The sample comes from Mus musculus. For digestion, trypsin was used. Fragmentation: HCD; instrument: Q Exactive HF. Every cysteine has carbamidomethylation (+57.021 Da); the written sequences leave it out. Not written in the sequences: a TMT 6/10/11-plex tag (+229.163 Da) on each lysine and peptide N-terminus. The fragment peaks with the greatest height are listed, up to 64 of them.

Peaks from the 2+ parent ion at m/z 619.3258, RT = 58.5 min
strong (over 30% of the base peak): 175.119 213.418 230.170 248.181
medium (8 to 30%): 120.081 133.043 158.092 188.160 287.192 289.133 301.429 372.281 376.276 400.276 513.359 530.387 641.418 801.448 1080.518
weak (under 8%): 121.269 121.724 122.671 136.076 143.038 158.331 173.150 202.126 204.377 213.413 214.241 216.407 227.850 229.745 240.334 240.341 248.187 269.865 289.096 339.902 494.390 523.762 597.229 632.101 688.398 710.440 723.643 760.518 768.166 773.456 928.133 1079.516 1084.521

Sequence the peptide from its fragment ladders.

Precursor record: m/z 619.3258 | charge 2+ | neutral mass 1236.637 Da.

From a start of one proton (1.007), the b ions read from the N-terminal end:
b1 287.192: +286.185 = G with the terminal +229.16
b2 400.276: +113.084 = L/I
b3 513.359: +113.083 = L/I
b4 641.418: +128.059 = Q
b5 801.448: +160.030 = C(+57.02)
Last b ion to whole peptide (MH+, less water): 418.19 = a gap of unknown composition

Combined: GLLQC[418.19 Da]. These steps give only the mass of each gap. L = Leu or Ile.

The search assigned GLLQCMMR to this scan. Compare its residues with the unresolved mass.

Gap 418.19 -> MMR (418.182)
Total: 1236.634 Da calculated, 1236.637 Da from the precursor.

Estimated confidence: secure, 99%
Matched peaks: C(cam) immonium (133.043), y1-NH3 (158.092), y1 (175.119), intact tag (230.170), b1 (287.192), y2-NH3 (289.133), a2 (372.281), b2 (400.276), b3 (513.359), y4 (597.229), b4 (641.418), a5 (773.456), b5 (801.448)